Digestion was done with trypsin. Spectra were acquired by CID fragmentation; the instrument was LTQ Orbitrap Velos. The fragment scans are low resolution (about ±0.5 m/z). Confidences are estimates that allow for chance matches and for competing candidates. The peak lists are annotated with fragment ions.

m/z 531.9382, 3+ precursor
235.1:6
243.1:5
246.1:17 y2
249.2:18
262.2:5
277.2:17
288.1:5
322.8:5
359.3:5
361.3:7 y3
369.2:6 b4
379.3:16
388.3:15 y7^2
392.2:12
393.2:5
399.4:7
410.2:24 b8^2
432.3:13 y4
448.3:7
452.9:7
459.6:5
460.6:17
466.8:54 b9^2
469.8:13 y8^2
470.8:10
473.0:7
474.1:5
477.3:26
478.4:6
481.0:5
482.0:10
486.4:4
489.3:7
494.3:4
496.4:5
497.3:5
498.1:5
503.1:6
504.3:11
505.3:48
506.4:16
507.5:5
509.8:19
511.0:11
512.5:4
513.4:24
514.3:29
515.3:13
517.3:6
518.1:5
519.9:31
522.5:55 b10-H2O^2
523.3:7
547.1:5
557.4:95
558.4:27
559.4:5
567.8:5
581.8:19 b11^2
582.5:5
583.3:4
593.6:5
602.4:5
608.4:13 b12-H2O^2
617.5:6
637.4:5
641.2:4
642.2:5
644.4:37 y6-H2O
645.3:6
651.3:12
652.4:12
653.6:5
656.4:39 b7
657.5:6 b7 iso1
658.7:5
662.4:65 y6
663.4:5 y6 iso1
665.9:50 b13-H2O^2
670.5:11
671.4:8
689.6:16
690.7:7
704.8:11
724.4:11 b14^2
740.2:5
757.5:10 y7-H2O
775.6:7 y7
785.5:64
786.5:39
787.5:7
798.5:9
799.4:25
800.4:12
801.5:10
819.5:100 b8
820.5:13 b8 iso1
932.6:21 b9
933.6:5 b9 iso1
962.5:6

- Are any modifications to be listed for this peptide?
  Negative.

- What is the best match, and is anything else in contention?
  TPAVTGEYLETADVK
Confidence: almost certain

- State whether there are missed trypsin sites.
  None were missed.